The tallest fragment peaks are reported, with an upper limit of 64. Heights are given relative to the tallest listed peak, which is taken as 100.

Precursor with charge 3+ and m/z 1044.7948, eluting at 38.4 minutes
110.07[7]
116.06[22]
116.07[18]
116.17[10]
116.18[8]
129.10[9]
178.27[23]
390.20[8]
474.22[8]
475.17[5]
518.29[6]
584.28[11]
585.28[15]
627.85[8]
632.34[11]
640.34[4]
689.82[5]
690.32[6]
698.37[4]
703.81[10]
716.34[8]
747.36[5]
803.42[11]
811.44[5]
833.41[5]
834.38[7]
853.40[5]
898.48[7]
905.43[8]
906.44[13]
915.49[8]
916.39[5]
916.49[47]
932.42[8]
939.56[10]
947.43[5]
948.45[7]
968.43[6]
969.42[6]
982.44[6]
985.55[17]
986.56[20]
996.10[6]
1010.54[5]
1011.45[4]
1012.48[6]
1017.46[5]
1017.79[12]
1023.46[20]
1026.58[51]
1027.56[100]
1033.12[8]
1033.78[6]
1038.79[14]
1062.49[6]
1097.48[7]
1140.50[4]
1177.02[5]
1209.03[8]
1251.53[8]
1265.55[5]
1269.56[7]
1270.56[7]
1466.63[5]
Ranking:
1) KTEDEIHEDTAHLM(+15.99)TTSN(+0.98)NNSN(+0.98)NKNEK (40%)
2) KTEDEIHEDTAHLM(+15.99)TTSN(+0.98)NN(+0.98)SNNKNEK (25%)
3) KTEDEIHEDTAHLM(+15.99)TTSNN(+0.98)NSN(+0.98)NKNEK (10%)
4) KTEDEIHEDTAHLM(+15.99)TTSNN(+0.98)N(+0.98)SNNKNEK (5%)
From protein: Shugoshin (SGO1, Q08490)
Observed mass: 3131.363 Da
Ion assignments for the first candidate: 390.20 (y3 +NEK), 518.29 (y4 +K), 632.34 (y5 +N), 747.36 (y6 +N(+0.98)), 834.38 (y7 +S), 948.45 (y8 +N), 1062.49 (y9 +N), 1466.63 (y13), 932.42 (y16 2+ +HLM(+15.99)), 1140.50 (y20 2+), 1209.03 (y21 2+ +H), 1265.55 (y22 2+ +I), 474.22 (b4), 716.34 (b6 +EI), 853.40 (b7 +H), 982.44 (b8 +E), 1097.48 (b9 +D), 1269.56 (b11 +TA), 703.81 (b12 2+ +H), 129.10 (y1-H2O), 1177.02 (y21-CH4SO 2+), 1251.53 (b11-H2O), 969.42 (b17-H2O 2+), 1023.46 (precursor-CH4SO 3+), 1038.79 (precursor-H2O 3+), 475.17 (int TEDE), 110.07 (imm. H), 1270.56 (b11 isotope)

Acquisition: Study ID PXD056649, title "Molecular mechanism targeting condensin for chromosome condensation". The sample material stems from Saccharomyces cerevisiae. The sample: material: recombinant Sgo1 (350-590) with Ycg1 (6-932, delta 499-555)-Brn1 (384-529); treatment: BS3 crosslinking; extract: gel band, trypsin digest. The digestion used trypsin. The data come from Orbitrap Fusion Lumos.